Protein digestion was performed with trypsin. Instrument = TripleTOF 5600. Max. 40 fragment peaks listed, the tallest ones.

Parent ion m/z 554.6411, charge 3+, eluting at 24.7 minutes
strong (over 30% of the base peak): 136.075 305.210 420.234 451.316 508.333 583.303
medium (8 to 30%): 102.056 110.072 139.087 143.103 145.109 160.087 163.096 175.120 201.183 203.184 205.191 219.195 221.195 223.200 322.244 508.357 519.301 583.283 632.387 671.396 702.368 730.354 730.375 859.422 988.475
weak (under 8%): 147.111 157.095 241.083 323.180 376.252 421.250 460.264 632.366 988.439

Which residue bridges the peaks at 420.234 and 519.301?
The spacing comes out at 99.067. That corresponds to valine (V), residue mass 99.068.

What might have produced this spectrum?
[iTRAQ8plex]-DVLLQVDDERR
Chance of being right: 0.99
Other contenders: n/a

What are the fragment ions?
102.056 (immonium E), 175.120 (y1), 305.210 (whole tag), 420.234 (b1), 460.264 (y3), 519.301 (b2), 632.387 (b3)

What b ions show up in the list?
b1, b2 and b3.

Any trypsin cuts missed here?
1, after R10.

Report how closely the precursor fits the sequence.
From the calculated m/z, 554.6423, an error of -2.2 ppm follows.